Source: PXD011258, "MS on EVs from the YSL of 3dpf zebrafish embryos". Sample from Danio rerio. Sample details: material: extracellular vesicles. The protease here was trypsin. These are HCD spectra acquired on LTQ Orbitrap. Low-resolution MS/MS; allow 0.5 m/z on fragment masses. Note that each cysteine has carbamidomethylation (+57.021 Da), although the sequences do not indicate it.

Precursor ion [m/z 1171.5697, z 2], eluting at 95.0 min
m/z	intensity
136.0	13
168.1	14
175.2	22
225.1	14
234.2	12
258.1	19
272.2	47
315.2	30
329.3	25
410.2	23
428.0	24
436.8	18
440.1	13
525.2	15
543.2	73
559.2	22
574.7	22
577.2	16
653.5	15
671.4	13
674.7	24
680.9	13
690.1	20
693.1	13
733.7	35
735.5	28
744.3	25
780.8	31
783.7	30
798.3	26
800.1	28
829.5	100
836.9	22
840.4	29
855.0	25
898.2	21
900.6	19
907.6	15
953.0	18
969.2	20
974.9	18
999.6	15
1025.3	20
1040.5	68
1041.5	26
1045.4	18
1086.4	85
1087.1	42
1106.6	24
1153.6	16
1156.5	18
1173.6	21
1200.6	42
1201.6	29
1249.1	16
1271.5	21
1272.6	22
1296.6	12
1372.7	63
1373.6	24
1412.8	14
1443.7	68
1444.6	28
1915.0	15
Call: GLPCGLDSVATACPNPPSYIPR [99%]
PTMs: only the fixed ones
Chemical formula: C101H160N28O32S2
Share of listed intensity explained: 39%
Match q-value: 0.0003
Protein match: glucuronosyltransferase (ugt1b7, D3XD69)
Taxon: Danio rerio
Observed mass: 2341.125 Da
Stretches of unproven order: G1-L2, P3-C4, G5-V9, P14-N15, P16-I20
What each peak is: imm. Y at 136.0, y1 at 175.2, y2 at 272.2, b4-H2O at 410.2, y7 at 829.5, y9 at 1040.5, y9 iso1 at 1041.5, y20^2+ at 1086.4, y10 at 1200.6, y10 iso1 at 1201.6, y11 at 1271.5, y12 at 1372.7, y12 iso1 at 1373.6, y13 at 1443.7, y13 iso1 at 1444.6, y18 at 1915.0